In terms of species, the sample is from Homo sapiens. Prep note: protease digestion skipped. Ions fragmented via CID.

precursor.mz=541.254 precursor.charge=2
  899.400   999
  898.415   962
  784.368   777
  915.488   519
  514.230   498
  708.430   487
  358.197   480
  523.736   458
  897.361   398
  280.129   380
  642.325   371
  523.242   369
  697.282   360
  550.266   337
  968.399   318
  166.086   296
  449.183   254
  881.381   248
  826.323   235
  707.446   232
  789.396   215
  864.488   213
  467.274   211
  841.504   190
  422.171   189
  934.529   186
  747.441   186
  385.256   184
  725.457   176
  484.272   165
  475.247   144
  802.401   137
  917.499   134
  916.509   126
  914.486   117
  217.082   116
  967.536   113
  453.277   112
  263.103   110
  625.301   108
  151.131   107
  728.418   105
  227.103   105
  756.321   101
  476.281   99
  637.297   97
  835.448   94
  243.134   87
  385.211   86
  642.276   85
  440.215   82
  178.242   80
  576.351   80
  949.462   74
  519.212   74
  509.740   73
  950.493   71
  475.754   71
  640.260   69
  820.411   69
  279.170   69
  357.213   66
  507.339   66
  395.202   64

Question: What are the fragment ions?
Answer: 166.086 y1 +F; 280.129 y2 +N; 514.230 y4 +SF; 642.325 y5 +K; 789.396 y6 +F; 395.202 y6^2; 263.103 y2-17; 625.301 y5-17; 422.171 b3-18; 550.266 b4-18; 637.297 b5-18; 784.368 b6-18; 898.415 b7-18; 899.400 b7-17

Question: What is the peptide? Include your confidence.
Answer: EYFKSFNF (confidence 99%)

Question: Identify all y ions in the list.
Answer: y1, y2, y4, y5 and y6.

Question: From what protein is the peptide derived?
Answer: UPF0462 protein C4orf33 (C4orf33, Q8N1A6), residues 169 to 176.

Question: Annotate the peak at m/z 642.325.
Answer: The signal at m/z 642.325 is annotated y5: the last 5 residues (KSFNF), charge 1+.

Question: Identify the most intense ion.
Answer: At m/z 899.400 the ion is b7-17, which denotes the first 7 residues (EYFKSFN), charge 1+ after loss of ammonia.